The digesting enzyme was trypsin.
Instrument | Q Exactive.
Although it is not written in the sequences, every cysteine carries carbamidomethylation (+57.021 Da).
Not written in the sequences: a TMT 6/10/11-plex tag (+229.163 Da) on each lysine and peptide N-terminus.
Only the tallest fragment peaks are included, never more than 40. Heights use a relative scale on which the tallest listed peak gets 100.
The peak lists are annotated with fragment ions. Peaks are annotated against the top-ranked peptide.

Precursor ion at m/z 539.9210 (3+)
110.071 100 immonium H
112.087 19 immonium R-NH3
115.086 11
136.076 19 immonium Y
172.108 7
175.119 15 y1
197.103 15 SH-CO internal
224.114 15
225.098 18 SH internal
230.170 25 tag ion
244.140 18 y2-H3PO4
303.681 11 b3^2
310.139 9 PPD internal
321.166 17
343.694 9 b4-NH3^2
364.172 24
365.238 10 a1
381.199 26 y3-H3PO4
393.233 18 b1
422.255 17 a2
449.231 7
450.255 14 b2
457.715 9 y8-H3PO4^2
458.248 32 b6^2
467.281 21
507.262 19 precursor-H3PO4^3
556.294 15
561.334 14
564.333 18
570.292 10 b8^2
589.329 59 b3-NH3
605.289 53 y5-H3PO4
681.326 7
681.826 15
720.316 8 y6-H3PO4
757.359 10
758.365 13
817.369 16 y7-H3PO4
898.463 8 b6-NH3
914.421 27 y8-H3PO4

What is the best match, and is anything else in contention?
YGRPPDSHHS(+79.97)R
Reliability: almost certain